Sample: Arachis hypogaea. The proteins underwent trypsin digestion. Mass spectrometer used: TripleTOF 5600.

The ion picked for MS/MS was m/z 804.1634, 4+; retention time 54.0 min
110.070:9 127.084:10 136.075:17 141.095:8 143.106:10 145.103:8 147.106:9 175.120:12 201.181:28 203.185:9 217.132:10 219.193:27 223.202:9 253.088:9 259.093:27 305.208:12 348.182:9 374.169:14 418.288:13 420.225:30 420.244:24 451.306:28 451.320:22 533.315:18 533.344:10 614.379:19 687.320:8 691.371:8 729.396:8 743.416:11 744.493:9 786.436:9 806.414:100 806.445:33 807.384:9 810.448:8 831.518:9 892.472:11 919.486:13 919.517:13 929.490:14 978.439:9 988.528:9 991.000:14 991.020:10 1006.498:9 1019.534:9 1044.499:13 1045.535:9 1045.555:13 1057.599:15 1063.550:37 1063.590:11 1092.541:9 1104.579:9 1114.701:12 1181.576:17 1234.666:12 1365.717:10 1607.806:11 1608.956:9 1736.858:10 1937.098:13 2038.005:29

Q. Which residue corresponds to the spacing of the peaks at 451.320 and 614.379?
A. It works out to 163.059, which fits tyrosine (Y) (residue mass 163.063).

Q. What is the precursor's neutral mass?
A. 3212.624 Da, found by subtracting 1.00728 from the m/z and multiplying the difference by 4.

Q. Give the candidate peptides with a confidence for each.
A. [iTRAQ8plex]-DLTGDISGLGPFEIEALHDWEYK[iTRAQ8plex] (almost certain)

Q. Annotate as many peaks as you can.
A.
ion	m/z
y1	451.320
y2	614.379
y3	743.416
y4	929.490
y6	1181.576
y8	1365.717
y10	1607.806
y11	1736.858
y13++	991.000
y14	2038.005
y14++	1019.534
y16++	1104.579
b1	420.244
b2	533.315
b5	806.414
b6	919.517
b8	1063.550
b7-H2O	988.528
b8-H2O	1045.555
int. PFE	374.169
imm(H)	110.070
imm(Y)	136.075
intact tag	305.208

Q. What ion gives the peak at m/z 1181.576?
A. Peak at m/z 1181.576, assigned y6: the last 6 residues (HDWEYK), charge 1+.

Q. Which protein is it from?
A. DNA mismatch repair protein MSH3 (Ahy_A09g042475, A0A445BG06), residues 1677 to 1699.